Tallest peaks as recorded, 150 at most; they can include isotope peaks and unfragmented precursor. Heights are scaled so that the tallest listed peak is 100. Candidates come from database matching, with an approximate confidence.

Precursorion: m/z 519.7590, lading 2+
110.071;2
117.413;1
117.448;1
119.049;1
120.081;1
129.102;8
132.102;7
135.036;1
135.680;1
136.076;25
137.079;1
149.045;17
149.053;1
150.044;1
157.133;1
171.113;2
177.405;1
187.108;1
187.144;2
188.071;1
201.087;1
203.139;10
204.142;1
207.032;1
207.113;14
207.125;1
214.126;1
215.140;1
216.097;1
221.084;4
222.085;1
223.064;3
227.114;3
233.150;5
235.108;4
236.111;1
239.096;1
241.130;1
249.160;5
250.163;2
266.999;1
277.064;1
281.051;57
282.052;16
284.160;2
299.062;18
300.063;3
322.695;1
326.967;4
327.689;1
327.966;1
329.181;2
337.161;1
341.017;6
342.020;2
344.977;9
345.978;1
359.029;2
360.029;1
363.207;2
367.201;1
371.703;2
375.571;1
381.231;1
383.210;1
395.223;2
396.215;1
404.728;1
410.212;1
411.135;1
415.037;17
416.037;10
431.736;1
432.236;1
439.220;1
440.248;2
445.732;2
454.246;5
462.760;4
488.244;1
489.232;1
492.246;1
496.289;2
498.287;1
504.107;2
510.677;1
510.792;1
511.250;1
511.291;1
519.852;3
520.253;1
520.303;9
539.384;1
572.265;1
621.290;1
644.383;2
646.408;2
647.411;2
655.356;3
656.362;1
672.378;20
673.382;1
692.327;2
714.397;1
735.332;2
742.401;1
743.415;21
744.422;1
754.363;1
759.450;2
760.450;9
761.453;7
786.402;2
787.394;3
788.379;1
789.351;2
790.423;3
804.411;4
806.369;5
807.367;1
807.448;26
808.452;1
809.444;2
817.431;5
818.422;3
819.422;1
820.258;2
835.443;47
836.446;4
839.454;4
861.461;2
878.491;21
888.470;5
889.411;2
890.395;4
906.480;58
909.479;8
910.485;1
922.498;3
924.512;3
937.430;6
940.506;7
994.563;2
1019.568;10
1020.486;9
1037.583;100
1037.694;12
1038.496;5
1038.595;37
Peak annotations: {"132.102": "y1 +I", "233.150": "y2 +T", "804.411": "y7", "235.108": "b2 +AY", "363.207": "b3 +K", "492.246": "b4 +E", "621.290": "b5 +E", "692.327": "b6 +A", "806.369": "b7 +N", "215.140": "y2-18", "329.181": "y3-18", "786.402": "y7-18", "789.351": "b7-17", "889.411": "b8-18", "890.395": "b8-17", "207.113": "a2", "511.250": "parent-17^2+", "136.076": "Y immonium", "137.079": "Y immonium isotope", "236.111": "b2 isotope", "807.367": "b7 isotope"}
Proposed sequence: AYKEEANTI
Match probability: 0.90
Mods: none
Chemical formula: C45H71N11O17
Monoisotopic mass: 1037.5029 Da
Mass error: +0.5 ppm
Explained intensity: 10%
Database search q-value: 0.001
Protein: Carboxy-terminal domain RNA polymerase II polypeptide A small phosphatase 2 (CTDSP2, O14595)
Organism: Homo sapiens
Order not shown by the fragments: A1-Y2

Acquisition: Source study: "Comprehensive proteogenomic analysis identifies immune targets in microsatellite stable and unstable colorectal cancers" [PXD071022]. The specimen is from Homo sapiens. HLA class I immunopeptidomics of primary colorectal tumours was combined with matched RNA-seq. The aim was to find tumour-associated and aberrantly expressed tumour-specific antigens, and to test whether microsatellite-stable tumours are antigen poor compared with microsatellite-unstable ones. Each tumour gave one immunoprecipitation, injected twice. Experimental condition: material: primary tumor tissue (colon); clinical group: colorectal adenocarcinoma; extract: HLA class I peptides (W6/32 immunoprecipitation). No protease was used to prepare these peptides. What were the spectra measured on? Orbitrap Ascend.